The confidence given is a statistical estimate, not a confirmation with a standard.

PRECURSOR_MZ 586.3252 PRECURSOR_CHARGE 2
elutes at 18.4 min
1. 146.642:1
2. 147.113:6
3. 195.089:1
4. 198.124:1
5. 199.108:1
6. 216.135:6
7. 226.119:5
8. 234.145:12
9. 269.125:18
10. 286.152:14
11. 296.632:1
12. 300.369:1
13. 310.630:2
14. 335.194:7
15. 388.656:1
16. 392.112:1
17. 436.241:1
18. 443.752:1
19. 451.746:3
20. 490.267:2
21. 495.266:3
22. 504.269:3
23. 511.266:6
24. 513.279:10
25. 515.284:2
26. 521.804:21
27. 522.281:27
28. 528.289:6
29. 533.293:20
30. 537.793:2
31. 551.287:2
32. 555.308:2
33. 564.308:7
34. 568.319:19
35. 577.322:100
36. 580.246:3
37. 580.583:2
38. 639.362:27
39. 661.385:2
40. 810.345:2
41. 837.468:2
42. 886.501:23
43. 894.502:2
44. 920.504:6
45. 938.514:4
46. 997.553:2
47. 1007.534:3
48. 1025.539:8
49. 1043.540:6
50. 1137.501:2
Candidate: unidentified

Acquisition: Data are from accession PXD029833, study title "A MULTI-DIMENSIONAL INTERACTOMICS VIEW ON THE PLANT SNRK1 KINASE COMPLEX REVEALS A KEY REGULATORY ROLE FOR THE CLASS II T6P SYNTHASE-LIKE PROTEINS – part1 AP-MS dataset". The sample was sourced from Arabidopsis thaliana. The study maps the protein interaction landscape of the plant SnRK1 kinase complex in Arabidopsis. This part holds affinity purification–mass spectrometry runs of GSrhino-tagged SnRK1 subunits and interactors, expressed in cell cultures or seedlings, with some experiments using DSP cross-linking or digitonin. Enzymatic digestion was performed using trypsin.